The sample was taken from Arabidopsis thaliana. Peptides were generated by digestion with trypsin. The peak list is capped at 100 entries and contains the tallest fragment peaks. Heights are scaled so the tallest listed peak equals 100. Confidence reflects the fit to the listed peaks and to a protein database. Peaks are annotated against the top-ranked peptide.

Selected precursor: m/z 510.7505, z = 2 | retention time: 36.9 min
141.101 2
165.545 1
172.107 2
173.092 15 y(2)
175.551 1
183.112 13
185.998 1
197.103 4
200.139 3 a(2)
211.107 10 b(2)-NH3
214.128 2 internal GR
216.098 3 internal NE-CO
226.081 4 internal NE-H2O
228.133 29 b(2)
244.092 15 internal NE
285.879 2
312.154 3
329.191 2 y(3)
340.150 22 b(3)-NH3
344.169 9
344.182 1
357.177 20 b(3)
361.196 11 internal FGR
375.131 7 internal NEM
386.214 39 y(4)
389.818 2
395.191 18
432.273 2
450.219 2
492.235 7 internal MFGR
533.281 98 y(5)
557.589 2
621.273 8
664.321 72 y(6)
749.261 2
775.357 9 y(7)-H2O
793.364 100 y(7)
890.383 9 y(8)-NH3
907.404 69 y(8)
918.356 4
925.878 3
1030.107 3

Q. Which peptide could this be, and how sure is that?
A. INEMFGRPG
Posterior probability: 0.99

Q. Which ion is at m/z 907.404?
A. The signal at m/z 907.404 is annotated y(8): the last 8 residues (NEMFGRPG), charge 1+.

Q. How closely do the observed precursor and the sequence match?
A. Calculation gives m/z 510.7502, hence an error of +0.6 ppm.

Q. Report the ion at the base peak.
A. Peak m/z 793.364 -> y(7): the last 7 residues (EMFGRPG), charge 1+.

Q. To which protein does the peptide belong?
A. Alpha,alpha-trehalose-phosphate synthase [UDP-forming] 5 (TPS5, O23617), residues 400 to 408.